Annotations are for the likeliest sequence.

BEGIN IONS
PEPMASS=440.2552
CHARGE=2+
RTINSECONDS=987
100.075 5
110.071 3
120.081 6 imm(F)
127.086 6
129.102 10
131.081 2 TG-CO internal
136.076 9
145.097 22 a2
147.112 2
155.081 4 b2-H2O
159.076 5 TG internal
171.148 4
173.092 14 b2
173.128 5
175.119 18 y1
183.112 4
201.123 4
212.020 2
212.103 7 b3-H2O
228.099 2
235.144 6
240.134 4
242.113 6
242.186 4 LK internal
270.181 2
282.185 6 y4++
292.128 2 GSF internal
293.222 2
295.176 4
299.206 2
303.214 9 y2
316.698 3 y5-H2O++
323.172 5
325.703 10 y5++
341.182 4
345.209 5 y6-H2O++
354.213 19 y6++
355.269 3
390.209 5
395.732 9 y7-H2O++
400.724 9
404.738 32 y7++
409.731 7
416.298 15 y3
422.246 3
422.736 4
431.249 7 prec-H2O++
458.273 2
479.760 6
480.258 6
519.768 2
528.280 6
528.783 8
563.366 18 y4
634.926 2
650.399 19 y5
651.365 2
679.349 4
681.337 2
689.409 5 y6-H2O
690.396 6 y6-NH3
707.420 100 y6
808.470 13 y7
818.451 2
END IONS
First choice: ATGSFLKR (confidence 99%)
Modified residues: none
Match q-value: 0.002
From protein: Bifunctional phosphoribosylaminoimidazole carboxylase/phosphoribosylaminoimidazole succinocarboxamide synthetase (PAICS, P22234)
Taxon: Homo sapiens
Precursor neutral mass: 878.496 Da

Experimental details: In terms of species, the sample is from Homo sapiens. Protease used: trypsin. The instrument was Q Exactive Plus, and the fragmentation method was HCD.